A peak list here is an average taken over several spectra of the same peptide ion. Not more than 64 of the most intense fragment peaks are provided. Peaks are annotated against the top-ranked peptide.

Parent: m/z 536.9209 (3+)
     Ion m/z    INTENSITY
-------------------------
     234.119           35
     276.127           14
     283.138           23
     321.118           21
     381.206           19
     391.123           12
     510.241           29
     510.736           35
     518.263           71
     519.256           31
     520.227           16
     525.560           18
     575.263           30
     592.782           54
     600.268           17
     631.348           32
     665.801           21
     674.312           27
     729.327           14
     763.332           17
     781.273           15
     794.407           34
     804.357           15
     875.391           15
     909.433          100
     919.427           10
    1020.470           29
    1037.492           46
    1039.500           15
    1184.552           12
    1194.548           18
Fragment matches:
| m/z | ion |
|---|---|
| 234.12 | a2 |
| 276.13 | int. FQ |
| 381.21 | y3 |
| 510.24 | y8-H2O++ |
| 510.74 | y8-NH3++ |
| 518.26 | y4 |
| 519.26 | y8++ |
| 520.23 | int. QDYI |
| 592.78 | y9++ |
| 631.35 | y5 |
| 665.80 | y10-NH3++ |
| 674.31 | y10++ |
| 794.41 | y6 |
| 909.43 | y7 |
| 1020.47 | y8-NH3 |
| 1037.49 | y8 |
| 1184.55 | y9 |
First choice: NFYFQDYIHAYK
Estimated confidence: 99%
Modified residues: none; Calculated mass: 1607.7409 Da; Share of listed intensity explained: 72%; Backbone bonds with an ion: 8 of 11

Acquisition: The origin of the sample is Zea mays. Tandem mass spectra were obtained by CID.